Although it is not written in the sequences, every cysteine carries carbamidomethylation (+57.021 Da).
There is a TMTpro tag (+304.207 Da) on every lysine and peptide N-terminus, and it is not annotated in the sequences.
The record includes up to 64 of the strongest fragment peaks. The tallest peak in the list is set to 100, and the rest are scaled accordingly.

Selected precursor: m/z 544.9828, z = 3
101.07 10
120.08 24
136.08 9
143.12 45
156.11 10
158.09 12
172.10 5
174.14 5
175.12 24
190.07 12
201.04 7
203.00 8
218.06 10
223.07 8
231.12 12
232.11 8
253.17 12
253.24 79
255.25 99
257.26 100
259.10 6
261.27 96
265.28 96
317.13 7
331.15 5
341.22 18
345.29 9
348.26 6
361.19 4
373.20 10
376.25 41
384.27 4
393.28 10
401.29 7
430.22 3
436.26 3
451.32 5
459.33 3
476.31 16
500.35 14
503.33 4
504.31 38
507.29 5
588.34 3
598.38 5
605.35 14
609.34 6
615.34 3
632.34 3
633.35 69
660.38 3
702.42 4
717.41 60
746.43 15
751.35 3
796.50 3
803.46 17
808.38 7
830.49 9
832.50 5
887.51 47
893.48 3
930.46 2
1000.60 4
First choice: AQELGLGCVLIR
Confidence: confident
Runners-up: none
Modified residues: only the fixed ones
Molecular formula: C65[13C]7H126N18[15N]2O20S
Calculated mass: 1631.9354 Da
Explained intensity: 36%
Bond coverage: 10 of 11
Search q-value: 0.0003
Observed mass: 1631.927 Da
Specificity: one end was not made by the enzyme
Residues whose order the peaks leave open: none
Fragment ions:
101.07	imm Q
158.09	y1-NH3
175.12	y1
317.13	internal-GCV
341.22	internal-LGLG
348.26	a1
376.25	b1
401.29	y3
476.31	a2
500.35	y4
504.31	b2
605.35	a3
615.34	b3-H2O
633.35	b3
660.38	y5
717.41	y6
746.43	b4
803.46	b5
830.49	y7
887.51	y8
1000.60	y9

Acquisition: The sample material stems from Cricetulus griseus. Conditions of this sample: run type: fraction series; strain: CHO-K1 GS; material: cells; extract: tryptic peptides, high pH reversed-phase fraction; fraction: fraction 3. The digestion used trypsin. Instrument of acquisition: timsTOF Pro.